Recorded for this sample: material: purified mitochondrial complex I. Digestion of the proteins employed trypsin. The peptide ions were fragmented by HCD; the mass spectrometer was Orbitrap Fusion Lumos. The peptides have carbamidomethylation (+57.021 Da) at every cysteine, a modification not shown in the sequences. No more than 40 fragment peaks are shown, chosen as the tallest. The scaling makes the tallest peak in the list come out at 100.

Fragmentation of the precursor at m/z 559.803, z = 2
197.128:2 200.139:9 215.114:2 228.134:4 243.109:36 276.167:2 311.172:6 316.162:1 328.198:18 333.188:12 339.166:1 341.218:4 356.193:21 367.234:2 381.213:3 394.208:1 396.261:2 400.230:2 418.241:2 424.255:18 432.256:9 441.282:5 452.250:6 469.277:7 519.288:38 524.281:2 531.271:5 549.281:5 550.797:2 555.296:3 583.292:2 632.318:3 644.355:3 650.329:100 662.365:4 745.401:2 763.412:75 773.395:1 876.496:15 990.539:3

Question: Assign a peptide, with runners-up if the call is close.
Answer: GANLLMSVGRT (confident, 99%)

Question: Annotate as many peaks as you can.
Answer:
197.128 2 n/a
200.139 9 int NL-CO
215.114 2 a3
228.134 4 int NL
243.109 36 b3
276.167 2 y2
311.172 6 n/a
316.162 1 y3-NH3
328.198 18 a4
333.188 12 y3
339.166 1 b4-NH3
341.218 4 int NLL
356.193 21 b4
367.234 2 n/a
381.213 3 n/a
394.208 1 n/a
396.261 2 n/a
400.230 2 int SVGR
418.241 2 n/a
424.255 18 n/a
432.256 9 y4
441.282 5 a5
452.250 6 b5-NH3
469.277 7 b5
519.288 38 y5
524.281 2 n/a
531.271 5 n/a
549.281 5 n/a
550.797 2 precursor-H2O++
555.296 3 n/a
583.292 2 b6-NH3
632.318 3 y6-H2O
644.355 3 n/a
650.329 100 y6
662.365 4 n/a
745.401 2 y7-H2O
763.412 75 y7
773.395 1 n/a
876.496 15 y8
990.539 3 y9

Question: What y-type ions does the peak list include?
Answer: y2, y3, y4, y5, y6, y7, y8 and y9.

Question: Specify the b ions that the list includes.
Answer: b3, b4 and b5.

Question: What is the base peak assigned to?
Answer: m/z 650.329 corresponds to y6, i.e. the last 6 residues (MSVGRT), charge 1+.

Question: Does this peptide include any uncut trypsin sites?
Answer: The peptide has 1, after R10.